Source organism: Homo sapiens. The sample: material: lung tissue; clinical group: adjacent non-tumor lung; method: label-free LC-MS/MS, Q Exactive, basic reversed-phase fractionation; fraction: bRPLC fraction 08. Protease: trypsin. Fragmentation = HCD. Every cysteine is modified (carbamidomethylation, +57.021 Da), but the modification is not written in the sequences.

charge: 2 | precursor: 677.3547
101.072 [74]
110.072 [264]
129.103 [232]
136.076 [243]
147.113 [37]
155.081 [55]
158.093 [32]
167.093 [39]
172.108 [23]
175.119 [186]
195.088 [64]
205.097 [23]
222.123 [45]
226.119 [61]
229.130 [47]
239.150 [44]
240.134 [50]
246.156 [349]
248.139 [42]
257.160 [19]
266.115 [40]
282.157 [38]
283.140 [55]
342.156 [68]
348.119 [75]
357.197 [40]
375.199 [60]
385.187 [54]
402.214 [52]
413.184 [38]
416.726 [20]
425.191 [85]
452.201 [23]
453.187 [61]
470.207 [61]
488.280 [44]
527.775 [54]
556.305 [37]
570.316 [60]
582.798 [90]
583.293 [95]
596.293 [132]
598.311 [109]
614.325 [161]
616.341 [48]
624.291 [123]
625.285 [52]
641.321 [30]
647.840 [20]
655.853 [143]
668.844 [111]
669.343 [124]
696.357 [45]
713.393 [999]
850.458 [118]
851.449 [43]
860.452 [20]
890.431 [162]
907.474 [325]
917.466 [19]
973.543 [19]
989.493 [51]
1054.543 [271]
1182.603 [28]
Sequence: (carb)-KQFGHPQIEAR
Posterior probability: 0.99
Formula: C59H92N20O17 | Error: -0.1 ppm | Explained intensity: 63% | Order not fixed by the main ion series: none
Annotated peaks:
* 713.39 = y6
* 246.16 = y2
* 907.47 = y8
* 1054.54 = y9
* 110.07 = imm. H
* 175.12 = y1
* 669.34 = precursor-NH3++ 13C
* 624.29 = b5-NH3
* 850.46 = y7
* 668.84 = precursor-NH3++
* 583.29 = y10-NH3++
* 582.80 = y10-H2O++
* 101.07 = imm. Q
* 342.16 = internal FGH
* 195.09 = internal GH
* 226.12 = internal PQ
* 375.20 = y3
* 283.14 = b2-NH3
* 527.78 = y9++
* 616.34 = y5
* 229.13 = y2-NH3
* 488.28 = y4
* 357.20 = y6++
* 167.09 = internal GH-CO
* 282.16 = b2-H2O
* 158.09 = y1-NH3
* 641.32 = b5
* 1182.60 = y10
* 172.11 = b1
* 205.10 = internal FG
* 416.73 = y7-H2O++